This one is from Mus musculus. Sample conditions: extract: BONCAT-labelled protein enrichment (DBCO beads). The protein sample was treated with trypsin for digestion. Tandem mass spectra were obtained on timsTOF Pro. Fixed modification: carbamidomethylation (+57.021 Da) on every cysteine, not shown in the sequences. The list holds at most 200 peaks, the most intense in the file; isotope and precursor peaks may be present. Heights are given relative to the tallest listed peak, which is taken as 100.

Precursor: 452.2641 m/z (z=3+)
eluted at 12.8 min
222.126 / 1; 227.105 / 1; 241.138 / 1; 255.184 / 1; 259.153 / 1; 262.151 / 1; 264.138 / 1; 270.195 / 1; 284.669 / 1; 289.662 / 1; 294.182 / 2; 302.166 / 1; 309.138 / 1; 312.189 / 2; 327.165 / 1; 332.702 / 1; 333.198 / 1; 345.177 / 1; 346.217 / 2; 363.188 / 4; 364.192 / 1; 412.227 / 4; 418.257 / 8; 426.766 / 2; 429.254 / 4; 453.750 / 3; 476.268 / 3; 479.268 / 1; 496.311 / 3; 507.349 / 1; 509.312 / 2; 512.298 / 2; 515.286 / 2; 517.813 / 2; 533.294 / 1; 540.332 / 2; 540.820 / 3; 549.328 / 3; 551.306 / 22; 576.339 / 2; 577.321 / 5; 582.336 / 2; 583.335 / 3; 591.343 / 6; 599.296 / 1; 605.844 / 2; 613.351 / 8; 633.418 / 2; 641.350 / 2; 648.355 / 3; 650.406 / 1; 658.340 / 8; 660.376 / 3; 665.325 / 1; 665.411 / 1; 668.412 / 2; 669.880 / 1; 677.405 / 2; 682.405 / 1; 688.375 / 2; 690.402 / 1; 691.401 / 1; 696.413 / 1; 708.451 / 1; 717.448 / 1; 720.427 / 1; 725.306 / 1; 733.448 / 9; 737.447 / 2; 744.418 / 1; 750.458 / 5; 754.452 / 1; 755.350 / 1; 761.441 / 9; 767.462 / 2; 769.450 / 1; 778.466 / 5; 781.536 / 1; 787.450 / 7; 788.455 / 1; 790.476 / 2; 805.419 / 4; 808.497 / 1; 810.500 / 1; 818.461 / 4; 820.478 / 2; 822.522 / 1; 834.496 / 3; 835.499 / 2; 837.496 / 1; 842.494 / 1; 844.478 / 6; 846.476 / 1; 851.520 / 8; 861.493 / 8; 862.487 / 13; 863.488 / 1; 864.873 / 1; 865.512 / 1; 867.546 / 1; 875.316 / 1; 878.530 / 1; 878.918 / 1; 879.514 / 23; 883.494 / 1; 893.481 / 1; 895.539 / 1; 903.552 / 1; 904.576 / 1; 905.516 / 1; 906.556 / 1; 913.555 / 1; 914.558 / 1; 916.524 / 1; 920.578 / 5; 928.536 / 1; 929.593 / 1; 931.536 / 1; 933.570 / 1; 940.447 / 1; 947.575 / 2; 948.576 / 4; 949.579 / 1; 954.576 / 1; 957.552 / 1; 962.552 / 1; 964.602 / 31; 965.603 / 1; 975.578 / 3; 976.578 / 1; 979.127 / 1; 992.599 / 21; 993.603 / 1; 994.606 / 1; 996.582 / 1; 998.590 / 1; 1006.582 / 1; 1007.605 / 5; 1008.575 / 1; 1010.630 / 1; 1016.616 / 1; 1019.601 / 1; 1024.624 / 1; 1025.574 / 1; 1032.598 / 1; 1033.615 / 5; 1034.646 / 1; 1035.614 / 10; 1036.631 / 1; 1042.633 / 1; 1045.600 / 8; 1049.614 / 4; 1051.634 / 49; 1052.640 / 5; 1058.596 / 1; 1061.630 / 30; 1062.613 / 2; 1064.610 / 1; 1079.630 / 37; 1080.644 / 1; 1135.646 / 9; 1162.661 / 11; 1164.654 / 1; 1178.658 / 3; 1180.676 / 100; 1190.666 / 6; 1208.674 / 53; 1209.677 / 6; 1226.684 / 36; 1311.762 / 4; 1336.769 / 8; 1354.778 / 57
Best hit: (+27.99)-RLNRPLTLSEK, 70%; alternatively other, 30%
Precursor neutral mass: 1353.770 Da
Fragment ions: a10 at 1180.676; p at 1354.778; b10 at 1208.674; a9 at 1051.634; b9 at 1079.630; a8 at 964.602; b9-H2O at 1061.630; b7 at 879.514; b4-NH3 at 551.306; b8 at 992.599; b7-NH3 at 862.487; b6-NH3 at 761.441; b7-H2O at 861.493; a7 at 851.520; y7 at 787.450; b10-H2O at 1190.666; b10 13C at 1209.677; a9 13C at 1052.640; y5 at 577.321; b6 at 778.466; b3 at 412.227; y3 at 363.188; y4 at 476.268; b5-NH3 at 648.355; b8-NH3 at 975.578; int. PLT-H2O at 294.182; int. PLTLSE at 641.350; b9-NH3 at 1062.613; int. PLT at 312.189; b5++ at 333.198; y6 at 690.402; y3 13C at 364.192; y7-H2O at 769.450; y7 13C at 788.455; b4++ at 284.669; b7-NH3 13C at 863.488; y3-H2O at 345.177; y6 13C at 691.401; b8 13C at 993.603; a2 at 270.195; b8-NH3 13C at 976.578; a8 13C at 965.603; b8 13C2 at 994.606